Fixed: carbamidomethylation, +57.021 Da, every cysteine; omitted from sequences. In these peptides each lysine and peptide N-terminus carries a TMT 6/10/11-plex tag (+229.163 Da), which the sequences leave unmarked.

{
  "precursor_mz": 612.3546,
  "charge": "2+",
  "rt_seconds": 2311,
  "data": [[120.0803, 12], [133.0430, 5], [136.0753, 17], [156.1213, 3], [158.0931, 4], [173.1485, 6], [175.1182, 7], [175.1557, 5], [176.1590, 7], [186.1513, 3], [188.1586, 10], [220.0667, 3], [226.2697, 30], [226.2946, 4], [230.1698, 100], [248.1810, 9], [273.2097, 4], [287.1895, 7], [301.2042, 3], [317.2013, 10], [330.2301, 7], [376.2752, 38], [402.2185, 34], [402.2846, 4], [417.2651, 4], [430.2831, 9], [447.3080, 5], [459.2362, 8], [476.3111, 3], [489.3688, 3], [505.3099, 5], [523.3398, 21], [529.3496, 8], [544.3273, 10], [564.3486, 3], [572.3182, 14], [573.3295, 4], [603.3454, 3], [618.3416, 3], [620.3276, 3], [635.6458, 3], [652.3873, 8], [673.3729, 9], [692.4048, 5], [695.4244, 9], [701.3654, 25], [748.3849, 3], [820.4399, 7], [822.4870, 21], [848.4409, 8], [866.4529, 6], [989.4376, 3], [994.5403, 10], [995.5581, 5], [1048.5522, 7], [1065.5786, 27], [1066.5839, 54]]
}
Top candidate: GDGLEFK
P(correct): 99%
Chemical formula: C50[13C]8H92N10[15N]2O16
Theoretical neutral mass: 1222.6963 Da
Share of listed intensity explained: 51%
Bond coverage: 6 of 6
From protein: Serine/threonine-protein kinase Chk1 (CHEK1, O14757)
Protein positions: 446-452
Taxon: Homo sapiens
Order taken from the database: none
Annotation:
- 230.17: tag ion
- 376.28: y1
- 402.22: b2
- 701.37: b5
- 523.34: y2
- 822.49: y5
- 572.32: b4
- 120.08: immonium F
- 544.33: a4
- 673.37: a5
- 459.24: b3
- 848.44: b6
- 652.39: y3
- 287.19: b1
- 820.44: a6
- 603.35: precursor-H2O^2+

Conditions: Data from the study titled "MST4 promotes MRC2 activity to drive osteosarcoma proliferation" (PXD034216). organism=Homo sapiens. Protease used: trypsin. Fragment spectra were generated by HCD and measured on Orbitrap Fusion.